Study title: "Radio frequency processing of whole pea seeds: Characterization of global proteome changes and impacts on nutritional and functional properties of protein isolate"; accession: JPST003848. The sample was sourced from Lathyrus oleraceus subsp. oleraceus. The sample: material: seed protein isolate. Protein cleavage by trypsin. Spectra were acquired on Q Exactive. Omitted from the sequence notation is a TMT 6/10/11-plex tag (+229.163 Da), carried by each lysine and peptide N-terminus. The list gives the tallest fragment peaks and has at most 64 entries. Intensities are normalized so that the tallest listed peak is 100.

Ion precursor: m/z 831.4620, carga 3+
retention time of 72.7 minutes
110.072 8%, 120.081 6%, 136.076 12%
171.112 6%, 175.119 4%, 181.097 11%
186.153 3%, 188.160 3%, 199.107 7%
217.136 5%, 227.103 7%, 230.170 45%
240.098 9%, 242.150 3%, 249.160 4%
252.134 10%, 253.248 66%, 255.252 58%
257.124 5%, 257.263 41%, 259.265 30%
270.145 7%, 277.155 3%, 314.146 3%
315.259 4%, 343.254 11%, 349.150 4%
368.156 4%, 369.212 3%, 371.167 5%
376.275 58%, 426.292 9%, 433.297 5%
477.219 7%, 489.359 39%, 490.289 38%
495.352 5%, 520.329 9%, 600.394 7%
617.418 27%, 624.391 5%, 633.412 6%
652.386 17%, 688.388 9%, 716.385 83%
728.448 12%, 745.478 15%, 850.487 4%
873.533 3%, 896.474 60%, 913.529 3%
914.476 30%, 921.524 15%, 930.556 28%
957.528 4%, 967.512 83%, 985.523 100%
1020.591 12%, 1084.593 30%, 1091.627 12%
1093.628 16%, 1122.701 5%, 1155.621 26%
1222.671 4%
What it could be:
- LM(+15.99)PEPTAVAMLYGQQQLK (prob. 0.99)
Chemical formula: C106[13C]8H188N24[15N]2O31S2 | Calculated mass: 2491.3584 Da | Precursor error: +2.3 ppm | Bond coverage: 14 of 17 | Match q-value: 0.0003 | Source protein: Heat shock 70 kDa protein 8 (KIW84_065475, A0A9D5A9T4) | Protein positions: 9-26
Assignments:
110.072 8% (?), 120.081 6% (?), 136.076 12% (Y immonium)
171.112 6% (internal AV), 175.119 4% (?), 181.097 11% (internal PT-H2O)
186.153 3% (?), 188.160 3% (?), 199.107 7% (internal PT)
217.136 5% (?), 227.103 7% (internal PE), 230.170 45% (tag ion)
240.098 9% (?), 242.150 3% (internal QL), 249.160 4% (internal LY-CO)
252.134 10% (internal PTA-H2O), 253.248 66% (?), 255.252 58% (?)
257.124 5% (internal QQ), 257.263 41% (?), 259.265 30% (?)
270.145 7% (internal PTA), 277.155 3% (internal LY), 314.146 3% (internal GQQ)
315.259 4% (a1+), 343.254 11% (b1+), 349.150 4% (internal YGQ)
368.156 4% (?), 369.212 3% (internal PTAV), 371.167 5% (?)
376.275 58% (y1+), 426.292 9% (b2-CH4SO+), 433.297 5% (?)
477.219 7% (?), 489.359 39% (y2+), 490.289 38% (b2+)
495.352 5% (?), 520.329 9% (?), 600.394 7% (y3-NH3+)
617.418 27% (y3+), 624.391 5% (?), 633.412 6% (?)
652.386 17% (b4-CH4SO+), 688.388 9% (a4+), 716.385 83% (b4+)
728.448 12% (y4-NH3+), 745.478 15% (y4+), 850.487 4% (b6-CH4SO+)
873.533 3% (y5+), 896.474 60% (b6-H2O+), 913.529 3% (y6-NH3+)
914.476 30% (b6+), 921.524 15% (b7-CH4SO+), 930.556 28% (y6+)
957.528 4% (a7+), 967.512 83% (b7-H2O+), 985.523 100% (b7+)
1020.591 12% (b8-CH4SO+), 1084.593 30% (b8+), 1091.627 12% (b9-CH4SO+)
1093.628 16% (y7+), 1122.701 5% (?), 1155.621 26% (b9+)
1222.671 4% (b10-CH4SO+)